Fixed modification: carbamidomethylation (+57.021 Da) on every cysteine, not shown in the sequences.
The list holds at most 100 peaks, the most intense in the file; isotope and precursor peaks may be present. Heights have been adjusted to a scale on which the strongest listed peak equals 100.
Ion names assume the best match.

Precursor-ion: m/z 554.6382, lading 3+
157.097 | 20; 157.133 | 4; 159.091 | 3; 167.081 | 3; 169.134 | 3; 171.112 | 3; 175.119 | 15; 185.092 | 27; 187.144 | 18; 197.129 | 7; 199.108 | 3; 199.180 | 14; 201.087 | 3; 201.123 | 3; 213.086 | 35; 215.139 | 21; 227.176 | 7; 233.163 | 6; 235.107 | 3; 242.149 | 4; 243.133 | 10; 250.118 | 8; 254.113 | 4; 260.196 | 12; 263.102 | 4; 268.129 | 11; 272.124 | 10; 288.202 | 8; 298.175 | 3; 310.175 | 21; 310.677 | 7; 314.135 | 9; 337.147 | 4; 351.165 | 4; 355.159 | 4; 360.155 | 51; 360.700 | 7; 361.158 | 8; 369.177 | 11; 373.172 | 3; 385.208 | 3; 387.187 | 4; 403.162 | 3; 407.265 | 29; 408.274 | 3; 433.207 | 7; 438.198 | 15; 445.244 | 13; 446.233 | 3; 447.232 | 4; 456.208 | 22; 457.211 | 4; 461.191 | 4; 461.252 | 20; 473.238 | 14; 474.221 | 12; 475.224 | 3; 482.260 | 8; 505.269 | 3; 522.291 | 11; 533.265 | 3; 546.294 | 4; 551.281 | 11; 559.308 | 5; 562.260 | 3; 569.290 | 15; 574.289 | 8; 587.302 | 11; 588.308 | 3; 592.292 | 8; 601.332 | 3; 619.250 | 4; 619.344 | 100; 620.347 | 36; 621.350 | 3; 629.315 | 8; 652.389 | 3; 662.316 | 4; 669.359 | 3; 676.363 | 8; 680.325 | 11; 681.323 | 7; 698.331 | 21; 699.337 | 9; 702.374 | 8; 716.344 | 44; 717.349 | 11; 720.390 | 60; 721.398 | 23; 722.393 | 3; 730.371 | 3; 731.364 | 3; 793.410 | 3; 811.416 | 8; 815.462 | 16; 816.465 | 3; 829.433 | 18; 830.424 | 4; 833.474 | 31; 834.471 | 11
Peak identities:
- y2 +LK, 260.196
- y3 +F, 407.265
- y4 +D, 522.291
- y5 +P, 619.344
- y5^2, 310.175
- y6 +T, 720.390
- y6^2, 360.700
- y7 +L, 833.474
- b2 +SP, 185.092
- b3 +S, 272.124
- b4 +T, 373.172
- b5 +T, 474.221
- b6 +I, 587.302
- b7 +E, 716.344
- b8 +I, 829.433
- y4-17, 505.269
- y5-18, 601.332
- y6-18, 702.374
- y7-18, 815.462
- b2-18, 167.081
- b3-18, 254.113
- b4-18, 355.159
- b5-18, 456.208
- b6-18, 569.290
- b7-18, 698.331
- b8-18, 811.416
- a2, 157.097
- a6, 559.308
- internal TP-28, 171.112
- internal TI-28, 187.144
- internal TI-18, 197.129
- internal TP, 199.108
- internal IL-28, 199.180
- internal PD, 213.086
- internal TI, 215.139
- internal IL, 227.176
- internal DF-28, 235.107
- internal IE, 243.133
- internal DF, 263.102
- internal TPD, 314.135
- internal PDF, 360.155
- internal PSTT, 387.187
- internal PDFL, 473.238
- internal PSTTIE, 629.315
- y5^2+i, 310.677
- internal PDF+i, 361.158
- b5-18+i, 457.211
- b5+i, 475.224
- b6+i, 588.308
- y5+i, 620.347
- y5+2i, 621.350
- b7-18+i, 699.337
- b7+i, 717.349
- y6+i, 721.398
- y7-18+i, 816.465
- y7+i, 834.471
Peptide candidates:
#1 SPSTTIEILTPDFLK (prob. 0.99)
Matched intensity: 77%
Bond coverage: 12 of 14
Species: Ruegeria pomeroyi
Measured neutral mass: 1660.893 Da

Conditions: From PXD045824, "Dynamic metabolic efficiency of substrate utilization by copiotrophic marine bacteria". The study covers Alteromonas macleodii and Ruegeria pomeroyi DSS-3. Conditions of this sample: strain: DSS-3; material: cells; medium: acetate. Digestion of the proteins employed trypsin. Acquired on Orbitrap Fusion.